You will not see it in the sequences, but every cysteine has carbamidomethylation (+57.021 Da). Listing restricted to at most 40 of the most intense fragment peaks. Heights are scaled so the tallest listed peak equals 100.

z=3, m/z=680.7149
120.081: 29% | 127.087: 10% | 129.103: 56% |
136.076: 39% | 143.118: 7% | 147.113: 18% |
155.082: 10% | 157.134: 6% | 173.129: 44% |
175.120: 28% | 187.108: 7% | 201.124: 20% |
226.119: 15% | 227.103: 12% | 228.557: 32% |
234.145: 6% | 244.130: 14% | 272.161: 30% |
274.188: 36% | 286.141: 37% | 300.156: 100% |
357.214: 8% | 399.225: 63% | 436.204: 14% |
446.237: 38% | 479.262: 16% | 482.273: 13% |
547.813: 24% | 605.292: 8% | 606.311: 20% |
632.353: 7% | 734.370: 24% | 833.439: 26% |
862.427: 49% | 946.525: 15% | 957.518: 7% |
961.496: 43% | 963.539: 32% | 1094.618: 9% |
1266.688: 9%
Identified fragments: b(2)++ at 129.103 | y(1) at 147.113 | internal PAG at 226.119 | y(2) at 234.145 | internal AVS(fo) at 286.141 | y(4) at 436.204 | b(10)-H2O++ at 482.273 | b(11)++ at 547.813 | y(6) at 606.311 | y(7) at 734.370 | y(8) at 833.439 | y(9) at 946.525 | b(11) at 1094.618
Candidate: KKPAGPSVSELIVQAVS(fo)SSK [15%]; alternatively KKPAGPSVSELIVQAVSS(fo)SK [15%]; alternatively KKPAGPSVSELIVQAVSSS(fo)K [10%]
Too few site-determining ions to place the modification firmly.

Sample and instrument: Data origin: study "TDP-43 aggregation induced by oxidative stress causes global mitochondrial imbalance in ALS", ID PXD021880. This one is from Mus musculus. The digestion used trypsin. Data acquired on Q Exactive HF. Fragment m/z values are singly charged equivalents where a charge could be assigned, and as recorded otherwise.